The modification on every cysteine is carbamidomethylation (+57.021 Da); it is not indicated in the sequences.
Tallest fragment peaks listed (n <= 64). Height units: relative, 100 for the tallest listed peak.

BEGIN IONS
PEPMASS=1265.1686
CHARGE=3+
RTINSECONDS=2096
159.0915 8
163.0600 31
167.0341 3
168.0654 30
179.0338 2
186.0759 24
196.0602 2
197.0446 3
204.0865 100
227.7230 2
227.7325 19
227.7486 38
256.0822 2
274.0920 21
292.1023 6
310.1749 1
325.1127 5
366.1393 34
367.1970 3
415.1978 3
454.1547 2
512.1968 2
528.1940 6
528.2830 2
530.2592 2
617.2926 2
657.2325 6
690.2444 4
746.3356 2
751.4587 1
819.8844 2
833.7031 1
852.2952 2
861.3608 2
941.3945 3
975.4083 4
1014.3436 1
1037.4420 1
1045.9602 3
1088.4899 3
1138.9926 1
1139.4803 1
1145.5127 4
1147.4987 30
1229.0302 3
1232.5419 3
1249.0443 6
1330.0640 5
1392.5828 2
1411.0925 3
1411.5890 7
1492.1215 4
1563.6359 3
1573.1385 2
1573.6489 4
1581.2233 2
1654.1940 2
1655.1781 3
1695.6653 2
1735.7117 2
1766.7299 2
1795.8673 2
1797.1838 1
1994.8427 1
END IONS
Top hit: LDWLGNCSGLNDESYGYK carrying about 1703 Da of N-glycan of unsettled composition
Match probability: 90%
Observed mass: 3792.484 Da
Interpreted peaks:
mz,ion
159.0915,imm(W)
168.0654,HexNAc-2H2O
186.0759,HexNAc-H2O
204.0865,HexNAc
310.1749,y2
366.1393,HexHexNAc
367.1970,y3
415.1978,b3
528.1940,Hex2HexNAc
528.2830,b4
530.2592,y4
617.2926,y5
746.3356,y6
861.3608,y7
975.4083,y8
1045.9602,Y0 2+
1088.4899,y9
1145.5127,y10
1147.4987,Y1 2+
1232.5419,y11
1249.0443,Y2 2+
1330.0640,Y3 2+
1392.5828,y12
1411.0925,Y4 2+
1411.5890,Y4 2+ 13C
1492.1215,Y5 2+
1563.6359,y14

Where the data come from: Proteins were cut into peptides with trypsin. Fragmentation = HCD.